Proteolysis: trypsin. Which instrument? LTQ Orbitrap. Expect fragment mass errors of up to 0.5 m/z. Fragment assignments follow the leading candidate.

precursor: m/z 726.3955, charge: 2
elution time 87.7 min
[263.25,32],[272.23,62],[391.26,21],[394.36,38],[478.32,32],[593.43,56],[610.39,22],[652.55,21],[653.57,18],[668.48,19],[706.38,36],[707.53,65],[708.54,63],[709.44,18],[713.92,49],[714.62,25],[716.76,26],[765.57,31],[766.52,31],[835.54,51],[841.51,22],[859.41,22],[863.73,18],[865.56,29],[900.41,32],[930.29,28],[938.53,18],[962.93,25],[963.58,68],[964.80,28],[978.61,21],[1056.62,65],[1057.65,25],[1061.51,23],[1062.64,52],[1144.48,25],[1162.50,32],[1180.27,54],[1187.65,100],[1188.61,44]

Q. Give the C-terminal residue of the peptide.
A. Arginine [R].

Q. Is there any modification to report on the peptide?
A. Yes, namely a heavy SILAC label on R12.

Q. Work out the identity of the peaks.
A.
391.26,y3
478.32,y4
593.43,y5
706.38,y6
835.54,y7
963.58,y8
1062.64,y9
859.41,b7
1061.51,b9
841.51,b7-18

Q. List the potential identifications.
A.
  EFIVQEIDSLPR[+6.0201] (almost certain, 99%)

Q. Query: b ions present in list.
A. b7 and b9.